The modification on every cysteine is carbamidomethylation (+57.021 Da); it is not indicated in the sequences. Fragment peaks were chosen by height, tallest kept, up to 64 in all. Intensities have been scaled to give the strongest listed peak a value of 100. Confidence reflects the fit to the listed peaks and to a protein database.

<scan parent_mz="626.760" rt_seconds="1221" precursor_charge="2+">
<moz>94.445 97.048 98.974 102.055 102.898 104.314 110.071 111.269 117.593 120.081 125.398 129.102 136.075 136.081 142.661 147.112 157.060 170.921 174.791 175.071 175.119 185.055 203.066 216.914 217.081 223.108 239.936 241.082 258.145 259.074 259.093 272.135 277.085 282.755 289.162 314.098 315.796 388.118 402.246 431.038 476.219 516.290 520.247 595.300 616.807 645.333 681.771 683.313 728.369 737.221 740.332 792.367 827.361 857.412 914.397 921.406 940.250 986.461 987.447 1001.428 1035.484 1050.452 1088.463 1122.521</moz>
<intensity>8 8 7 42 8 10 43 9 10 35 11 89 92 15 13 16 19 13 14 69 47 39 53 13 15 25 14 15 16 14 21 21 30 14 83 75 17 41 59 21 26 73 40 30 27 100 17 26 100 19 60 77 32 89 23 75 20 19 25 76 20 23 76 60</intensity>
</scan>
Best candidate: DSEEM[+15.9949]ENLNR
Confidence: high, 99%
Formula: C47H77N15O23S; Theoretical neutral mass: 1251.5037 Da; Neutral mass: 1251.505 Da; Residues the ladder does not order: D1-S2
Peak assignments: y5 = 645.33; y6-CH4SO = 728.37; y7-CH4SO = 857.41; y2 = 289.16; y6 = 792.37; b3-H2O = 314.10; y7 = 921.41; y4 = 516.29; a2 = 175.07; y3 = 402.25; b2 = 203.07; y1 = 175.12; Imm-E = 102.06; b2-H2O = 185.06; y8 = 1050.45; y2-NH3 = 272.14; y8-CH4SO = 986.46

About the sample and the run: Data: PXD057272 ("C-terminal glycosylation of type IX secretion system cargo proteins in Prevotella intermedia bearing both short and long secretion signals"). The sample was taken from Prevotella intermedia ATCC 25611 = DSM 20706. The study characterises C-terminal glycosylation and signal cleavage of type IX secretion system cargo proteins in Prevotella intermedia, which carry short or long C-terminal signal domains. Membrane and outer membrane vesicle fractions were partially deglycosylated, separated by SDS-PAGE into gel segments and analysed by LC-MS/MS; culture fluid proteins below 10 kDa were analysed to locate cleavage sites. Conditions of this sample: strain: ATCC 25611; medium: brain-heart infusion and tryptic soy broth with hemin, vitamin K and cysteine; time: 24 h growth. Protease: trypsin. The instrument used was Orbitrap Fusion Lumos.